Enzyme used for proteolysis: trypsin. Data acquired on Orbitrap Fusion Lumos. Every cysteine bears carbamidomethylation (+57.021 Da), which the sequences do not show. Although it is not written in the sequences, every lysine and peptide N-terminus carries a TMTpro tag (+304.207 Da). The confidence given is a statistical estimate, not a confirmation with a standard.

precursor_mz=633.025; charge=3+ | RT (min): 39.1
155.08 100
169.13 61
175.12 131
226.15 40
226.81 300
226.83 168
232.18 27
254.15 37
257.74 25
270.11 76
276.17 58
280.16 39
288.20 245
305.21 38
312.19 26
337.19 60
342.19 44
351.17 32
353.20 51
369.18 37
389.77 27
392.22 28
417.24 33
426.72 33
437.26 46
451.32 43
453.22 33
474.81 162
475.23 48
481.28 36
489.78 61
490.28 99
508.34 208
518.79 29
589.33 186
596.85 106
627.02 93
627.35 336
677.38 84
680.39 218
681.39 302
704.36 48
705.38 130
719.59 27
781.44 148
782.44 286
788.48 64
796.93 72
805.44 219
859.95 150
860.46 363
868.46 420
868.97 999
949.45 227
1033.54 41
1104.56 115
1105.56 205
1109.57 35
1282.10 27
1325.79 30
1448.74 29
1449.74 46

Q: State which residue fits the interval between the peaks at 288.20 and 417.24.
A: Gap: 129.04 | Match: glutamate (E) | Residue mass: 129.04

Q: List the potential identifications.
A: {"REDEDVKEIR": "95%"}

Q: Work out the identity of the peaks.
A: 175.12 is y(1) +R | 288.20 is y(2) +I | 417.24 is y(3) +E | 474.81 is y(5)^2+ +VK | 596.85 is y(7)^2+ +ED | 705.38 is b(3) +RED | 353.20 is b(3)^2+ | 949.45 is b(5) +ED | 475.23 is b(5)^2+ | 805.44 is b(8)^2+ +VKE | 796.93 is b(8)-NH3^2+ | 627.02 is parent-H2O^3+ | 627.35 is parent-NH3^3+ | 305.21 is whole tag

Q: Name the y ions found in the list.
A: y1, y2, y3, y5 and y7.

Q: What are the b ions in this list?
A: b3, b5 and b8.